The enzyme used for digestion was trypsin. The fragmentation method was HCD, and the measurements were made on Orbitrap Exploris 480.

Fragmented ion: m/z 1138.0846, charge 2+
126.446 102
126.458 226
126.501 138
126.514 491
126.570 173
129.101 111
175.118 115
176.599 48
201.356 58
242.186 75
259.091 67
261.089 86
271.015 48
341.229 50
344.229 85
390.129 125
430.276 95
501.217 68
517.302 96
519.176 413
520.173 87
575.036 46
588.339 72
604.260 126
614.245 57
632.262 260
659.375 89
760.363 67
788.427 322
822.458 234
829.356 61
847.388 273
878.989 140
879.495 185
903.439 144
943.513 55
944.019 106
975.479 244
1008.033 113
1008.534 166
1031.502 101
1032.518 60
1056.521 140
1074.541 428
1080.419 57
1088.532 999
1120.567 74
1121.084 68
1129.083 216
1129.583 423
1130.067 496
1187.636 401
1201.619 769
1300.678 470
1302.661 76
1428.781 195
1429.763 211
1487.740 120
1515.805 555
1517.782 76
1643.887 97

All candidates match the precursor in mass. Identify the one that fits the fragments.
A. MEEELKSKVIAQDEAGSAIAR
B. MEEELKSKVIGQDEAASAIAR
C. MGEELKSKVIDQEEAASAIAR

Select B (MEEELKSKVIGQDEAASAIAR). Matched b and y ions by option: 22 for A, 28 for B and 7 for C.

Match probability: 99%
Peak labels:
mz,ion
175.118,y1
242.186,LK internal
259.091,EE internal
261.089,b2
341.229,y3-H2O
344.229,KSK internal
390.129,b3
430.276,y4
501.217,EEEL internal
517.302,y5
519.176,b4
588.339,y6
604.260,a5
614.245,b5-H2O
632.262,b5
659.375,y7
760.363,b6
788.427,y8
822.458,y16++
847.388,b7
878.989,y17++
879.495,y17++ isotope
903.439,y9
943.513,y18++
944.019,y18++ isotope
975.479,b8
1008.033,y19++
1008.534,y19++ isotope
1031.502,y10
1056.521,b9-H2O
1074.541,b9
1088.532,y11
1129.083,parent-H2O++
1129.583,parent-NH3++
1187.636,b10
1201.619,y12
1300.678,y13
1428.781,y14
1487.740,b13
1515.805,y15
1643.887,y16